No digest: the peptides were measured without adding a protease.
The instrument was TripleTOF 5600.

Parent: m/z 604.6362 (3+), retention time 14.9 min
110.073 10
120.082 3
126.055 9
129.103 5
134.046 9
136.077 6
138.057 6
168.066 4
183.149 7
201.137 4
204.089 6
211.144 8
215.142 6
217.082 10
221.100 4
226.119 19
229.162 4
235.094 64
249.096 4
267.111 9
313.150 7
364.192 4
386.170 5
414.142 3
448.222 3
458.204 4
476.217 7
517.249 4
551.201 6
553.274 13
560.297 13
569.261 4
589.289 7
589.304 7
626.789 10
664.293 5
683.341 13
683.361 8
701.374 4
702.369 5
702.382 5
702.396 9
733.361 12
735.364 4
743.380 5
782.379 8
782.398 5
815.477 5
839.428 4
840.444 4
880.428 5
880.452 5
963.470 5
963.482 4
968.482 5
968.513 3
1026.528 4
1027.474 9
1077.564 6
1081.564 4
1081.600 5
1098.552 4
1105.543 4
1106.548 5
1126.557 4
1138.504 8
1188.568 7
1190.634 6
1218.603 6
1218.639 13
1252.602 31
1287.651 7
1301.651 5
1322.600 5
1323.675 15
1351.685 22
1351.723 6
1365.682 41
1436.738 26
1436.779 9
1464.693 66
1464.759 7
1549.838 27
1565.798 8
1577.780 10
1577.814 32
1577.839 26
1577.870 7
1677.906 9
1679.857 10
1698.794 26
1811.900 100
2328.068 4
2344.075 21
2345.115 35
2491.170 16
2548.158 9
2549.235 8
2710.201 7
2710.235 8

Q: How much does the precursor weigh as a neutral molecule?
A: In daltons, 1810.887, from (m/z − 1.00728) × 3.

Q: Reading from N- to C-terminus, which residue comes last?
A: D (aspartate).

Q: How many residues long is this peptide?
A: Number of residues: 15.

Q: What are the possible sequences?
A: LPQSYLIHEHM(+15.99)VITD, probability 0.99

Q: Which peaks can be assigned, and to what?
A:
235.094	y2
1365.682	b11
1577.814	b13
1549.838	a13
1698.794	y14
683.341	b11++
1218.639	b10
217.082	y2-H2O
110.073	imm. H
134.046	y1
211.144	b2
476.217	int. PQSY
589.304	b5
1464.759	b12
183.149	a2
136.077	imm. Y
815.477	b7
702.382	b6
1081.564	b9
364.192	int. SYL

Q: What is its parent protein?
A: Integral membrane protein 2B (ITM2B, Q9Y287), residues 193 to 207.

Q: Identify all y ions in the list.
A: y1, y2 and y14.

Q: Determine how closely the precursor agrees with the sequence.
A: Error in ppm: -3.1 (calculated m/z 604.6381).

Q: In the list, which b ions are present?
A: b2, b5, b6, b7, b9, b10, b11, b12 and b13.